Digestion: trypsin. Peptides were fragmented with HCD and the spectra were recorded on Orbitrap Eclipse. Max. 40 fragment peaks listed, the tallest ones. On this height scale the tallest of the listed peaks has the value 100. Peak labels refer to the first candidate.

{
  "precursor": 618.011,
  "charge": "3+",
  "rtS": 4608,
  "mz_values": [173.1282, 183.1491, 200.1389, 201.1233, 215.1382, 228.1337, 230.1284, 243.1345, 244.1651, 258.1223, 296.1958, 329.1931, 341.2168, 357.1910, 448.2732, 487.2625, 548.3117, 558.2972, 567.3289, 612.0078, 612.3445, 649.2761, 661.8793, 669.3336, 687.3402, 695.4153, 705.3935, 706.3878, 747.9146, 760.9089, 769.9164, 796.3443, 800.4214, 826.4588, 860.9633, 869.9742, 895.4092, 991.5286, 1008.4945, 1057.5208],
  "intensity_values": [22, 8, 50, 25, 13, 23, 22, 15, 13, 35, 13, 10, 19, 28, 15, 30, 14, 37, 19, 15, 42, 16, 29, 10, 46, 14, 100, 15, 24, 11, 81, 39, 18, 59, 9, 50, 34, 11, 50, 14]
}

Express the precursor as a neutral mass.
With 1.00728 as the proton mass, (m/z − 1.00728) × 3 = 1851.011 Da.

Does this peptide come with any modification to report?
None.

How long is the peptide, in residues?
It has 17 residues.

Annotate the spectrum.
y_8++ = 448.2732, y_10++ = 548.3117, y_11++ = 612.3445, y_12++ = 661.8793, y_13++ = 705.3935, y_14++ = 769.9164, y_15++ = 826.4588, y_16++ = 869.9742, b_2 = 201.1233, y_14-H2O++ = 760.9089, y_16-H2O++ = 860.9633, b_3-H2O = 296.1958, a_2 = 173.1282, precursor-H2O+++ = 612.0078, internal-LE-CO = 215.1382, internal-LE = 243.1345

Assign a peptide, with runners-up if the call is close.
LSLESVQAEPVRIPASR - 99%
Likely interfering peptide: NILVFGEDGSGK (2+, m/z 618.31): b_2 = 228.1337, b_3 = 341.2168, y_7 = 649.2761, y_8 = 796.3443, y_9 = 895.4092, y_10 = 1008.4945